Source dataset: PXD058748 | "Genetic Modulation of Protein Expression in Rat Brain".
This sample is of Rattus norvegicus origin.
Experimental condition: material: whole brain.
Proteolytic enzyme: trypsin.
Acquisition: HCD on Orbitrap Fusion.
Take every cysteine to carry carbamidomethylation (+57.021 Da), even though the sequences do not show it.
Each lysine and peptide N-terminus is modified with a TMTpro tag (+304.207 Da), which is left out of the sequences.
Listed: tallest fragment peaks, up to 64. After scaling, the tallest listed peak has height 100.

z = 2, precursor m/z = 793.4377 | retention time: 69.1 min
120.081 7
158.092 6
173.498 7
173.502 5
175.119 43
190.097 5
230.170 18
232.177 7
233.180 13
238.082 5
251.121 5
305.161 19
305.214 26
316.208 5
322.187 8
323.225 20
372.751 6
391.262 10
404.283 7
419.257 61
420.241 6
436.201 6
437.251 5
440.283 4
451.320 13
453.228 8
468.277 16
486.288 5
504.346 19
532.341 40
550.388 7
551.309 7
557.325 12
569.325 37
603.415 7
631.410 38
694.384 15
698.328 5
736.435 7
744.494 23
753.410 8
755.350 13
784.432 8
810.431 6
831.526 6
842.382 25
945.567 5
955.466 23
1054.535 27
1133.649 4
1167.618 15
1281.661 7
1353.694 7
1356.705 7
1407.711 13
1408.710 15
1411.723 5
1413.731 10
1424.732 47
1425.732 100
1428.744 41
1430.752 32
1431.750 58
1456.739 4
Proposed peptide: NIVLSGGSTMFR (0.99)
Chemical formula: C63[13C]7H117N17[15N]2O20S | Intensity explained: 43% | Backbone bonds with an ion: 10 of 11 | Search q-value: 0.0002 | Observed mass: 1584.861 Da
Fragment annotation:
- 175.119: y1+
- 322.187: y2+
- 453.228: y3+
- 698.328: y6+
- 755.350: y7+
- 842.382: y8+
- 955.466: y9+
- 1054.535: y10+
- 1167.618: y11+
- 419.257: b1+
- 532.341: b2+
- 631.410: b3+
- 744.494: b4+
- 831.526: b5+
- 945.567: b7+
- 1133.649: b9+
- 158.092: y1-NH3+
- 305.161: y2-NH3+
- 436.201: y3-NH3+
- 391.262: a1+
- 504.346: a2+
- 603.415: a3+
- 784.432: p-H2O++
- 120.081: imm(F)
- 305.214: tag ion